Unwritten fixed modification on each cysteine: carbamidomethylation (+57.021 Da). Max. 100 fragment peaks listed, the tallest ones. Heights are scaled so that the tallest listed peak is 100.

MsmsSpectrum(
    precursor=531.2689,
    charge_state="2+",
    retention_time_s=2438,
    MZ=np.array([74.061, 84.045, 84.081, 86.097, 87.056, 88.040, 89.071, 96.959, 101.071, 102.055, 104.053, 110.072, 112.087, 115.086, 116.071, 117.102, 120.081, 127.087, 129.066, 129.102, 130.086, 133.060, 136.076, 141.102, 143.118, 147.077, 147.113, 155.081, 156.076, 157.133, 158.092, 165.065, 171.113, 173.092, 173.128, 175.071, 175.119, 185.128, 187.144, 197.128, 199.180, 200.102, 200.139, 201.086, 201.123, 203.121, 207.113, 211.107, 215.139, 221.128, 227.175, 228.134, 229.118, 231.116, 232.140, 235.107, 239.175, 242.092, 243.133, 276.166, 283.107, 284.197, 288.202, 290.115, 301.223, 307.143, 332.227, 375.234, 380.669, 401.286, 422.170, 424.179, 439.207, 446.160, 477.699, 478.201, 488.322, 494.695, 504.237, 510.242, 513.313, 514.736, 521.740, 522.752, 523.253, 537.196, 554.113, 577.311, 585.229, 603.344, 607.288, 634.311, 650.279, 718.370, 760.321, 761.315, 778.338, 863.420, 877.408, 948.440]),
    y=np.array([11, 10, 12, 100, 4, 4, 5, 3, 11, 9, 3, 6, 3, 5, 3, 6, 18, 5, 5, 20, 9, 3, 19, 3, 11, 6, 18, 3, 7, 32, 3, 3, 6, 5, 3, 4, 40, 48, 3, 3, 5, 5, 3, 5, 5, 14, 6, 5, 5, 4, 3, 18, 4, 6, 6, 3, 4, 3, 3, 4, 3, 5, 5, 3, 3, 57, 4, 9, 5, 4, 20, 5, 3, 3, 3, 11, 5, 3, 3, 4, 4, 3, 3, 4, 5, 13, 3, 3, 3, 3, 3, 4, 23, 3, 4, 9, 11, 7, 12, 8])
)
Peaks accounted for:
147.113 → y(1) +K
307.143 → y(2) +C
422.170 → y(3) +N[+0.9840]
537.196 → y(4) +D
650.279 → y(5) +L
778.338 → y(6) +Q
877.408 → y(7) +V
439.207 → y(7)++
948.440 → y(8) +A
185.128 → b(2) +LA
284.197 → b(3) +V
129.102 → y(1)-H2O
130.086 → y(1)-NH3
290.115 → y(2)-NH3
760.321 → y(6)-H2O
761.315 → y(6)-NH3
380.669 → y(6)-H2O++
157.133 → a(2)
522.752 → prec-NH3++
143.118 → internal-AV-CO
171.113 → internal-AV
200.139 → internal-VQ-CO
201.123 → internal-LD-CO
228.134 → internal-VQ
229.118 → internal-LD
84.045 → immonium Q-NH3
84.081 → immonium K-NH3
86.097 → immonium L/I
88.040 → immonium D
101.071 → immonium Q
523.253 → prec-NH3++ isotope
Match: LAVQLDN[+0.9840]CK
Match probability: 0.99
Share of listed intensity explained: 57% | Cleavages seen: 8 of 8 | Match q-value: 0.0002 | Protein's organism: Homo sapiens | Precursor neutral mass: 1060.523 Da | Residues the ladder does not order: none

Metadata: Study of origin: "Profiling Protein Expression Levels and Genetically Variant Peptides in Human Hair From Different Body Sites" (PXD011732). The sample analysed here came from Homo sapiens. Digestion: trypsin. Spectra were acquired by HCD fragmentation; the instrument was Q Exactive.